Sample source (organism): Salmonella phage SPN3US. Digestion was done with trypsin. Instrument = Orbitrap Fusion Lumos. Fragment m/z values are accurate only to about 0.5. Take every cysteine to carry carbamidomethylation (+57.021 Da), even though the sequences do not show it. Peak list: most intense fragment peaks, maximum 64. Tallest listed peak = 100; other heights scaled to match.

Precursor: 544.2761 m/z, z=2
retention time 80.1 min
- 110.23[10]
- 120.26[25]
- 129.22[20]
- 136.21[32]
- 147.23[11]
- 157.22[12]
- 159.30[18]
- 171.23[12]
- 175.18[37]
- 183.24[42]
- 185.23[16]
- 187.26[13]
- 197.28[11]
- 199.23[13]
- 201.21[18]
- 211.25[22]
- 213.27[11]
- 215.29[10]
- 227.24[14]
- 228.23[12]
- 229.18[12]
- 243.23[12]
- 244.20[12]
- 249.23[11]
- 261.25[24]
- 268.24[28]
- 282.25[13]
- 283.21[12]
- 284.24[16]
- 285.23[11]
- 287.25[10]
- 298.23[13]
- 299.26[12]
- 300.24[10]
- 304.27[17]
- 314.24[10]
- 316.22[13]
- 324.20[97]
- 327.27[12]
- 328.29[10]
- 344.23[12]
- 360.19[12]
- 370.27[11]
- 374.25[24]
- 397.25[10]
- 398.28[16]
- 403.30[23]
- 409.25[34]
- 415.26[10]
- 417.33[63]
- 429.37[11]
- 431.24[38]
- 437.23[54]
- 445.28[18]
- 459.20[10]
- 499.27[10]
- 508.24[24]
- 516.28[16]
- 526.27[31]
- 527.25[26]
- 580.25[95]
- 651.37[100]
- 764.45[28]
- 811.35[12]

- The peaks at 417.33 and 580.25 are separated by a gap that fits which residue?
  The distance between the peaks is 162.92, which fits the residue mass of tyrosine (Y), 163.06.

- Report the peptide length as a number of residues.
  The peptide has 9 residues.

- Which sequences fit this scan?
  (-17.03)-QDPLAYLER (0.99)

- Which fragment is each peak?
  175.18 y1
304.27 y2
417.33 y3
580.25 y4
651.37 y5
764.45 y6
431.24 y7 2+
324.20 b3
437.23 b4
508.24 b5
136.21 imm(Y)

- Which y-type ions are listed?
  y1, y2, y3, y4, y5, y6 and y7.

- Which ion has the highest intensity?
  The peak at m/z 651.37 is the ion y5, which here means the last 5 residues (AYLER), charge 1+.

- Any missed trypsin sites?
  Missed cleavages: none.

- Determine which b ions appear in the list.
  b3, b4 and b5.